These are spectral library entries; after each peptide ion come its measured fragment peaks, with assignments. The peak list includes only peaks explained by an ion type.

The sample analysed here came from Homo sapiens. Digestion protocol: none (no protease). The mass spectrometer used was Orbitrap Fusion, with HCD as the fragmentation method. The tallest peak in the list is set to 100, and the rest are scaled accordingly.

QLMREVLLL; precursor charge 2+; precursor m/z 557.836
84.045 5 immonium E-H2O
86.097 100 immonium L/I
132.103 18 y1
214.156 6 a2
227.177 5 y2-H2O
245.188 26 y2
320.668 8 b5-H2O(2+)
370.203 8 b6-H2O(2+)
379.208 5 b6(2+)
426.745 9 b7-H2O(2+)
427.241 5 b7-NH3(2+)
435.751 15 b7(2+)
483.288 7 b8-H2O(2+)
483.782 9 b8-NH3(2+)
492.293 38 b8(2+)
512.269 6 b4-NH3
548.836 54 parent-H2O(2+)
630.345 8 a5
641.314 14 b5-NH3
658.340 13 b5
729.414 14 a6
739.399 7 b6-H2O
740.383 16 b6-NH3
757.409 29 b6
842.498 22 a7
852.483 10 b7-H2O
853.468 29 b7-NH3
870.494 75 b7
873.529 12 y7
955.584 7 a8
966.553 10 b8-NH3
983.578 18 b8
Conf.: secure

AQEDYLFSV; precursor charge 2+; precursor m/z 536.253
84.044 9 immonium E-H2O
86.096 56 immonium L/I
101.071 9 immonium Q
118.086 48 y1
120.081 89 immonium F
136.076 37 immonium Y
183.076 11 b2-NH3
187.108 11 y2-H2O
200.103 21 b2
205.118 100 y2
207.113 10 int(FS-CO)
235.108 15 int(FS)
245.077 8 int(ED)
251.103 7 int(DY-CO)
258.109 6 int(QE)
279.098 7 int(DY)
352.187 24 y3
408.141 9 int(EDY)
444.173 7 b4
465.271 10 y4
527.248 15 parent-H2O(2+)
607.237 19 b5
720.320 36 b6
867.388 51 b7
936.408 11 b8-H2O
954.420 20 b8
Conf.: secure

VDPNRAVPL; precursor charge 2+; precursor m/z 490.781
86.096 15 immonium L/I
132.102 3 y1
187.108 11 a2
212.103 4 int(PN)
215.103 11 b2
229.155 100 y2
368.204 12 int(PNR)
383.732 28 y7(2+)
425.233 3 b8(2+)
439.241 12 int(PNRA)
538.310 30 int(PNRAV)
582.299 4 b5
653.337 9 b6
724.410 11 a7
752.404 84 b7
766.456 35 y7
881.483 3 y8
Conf.: secure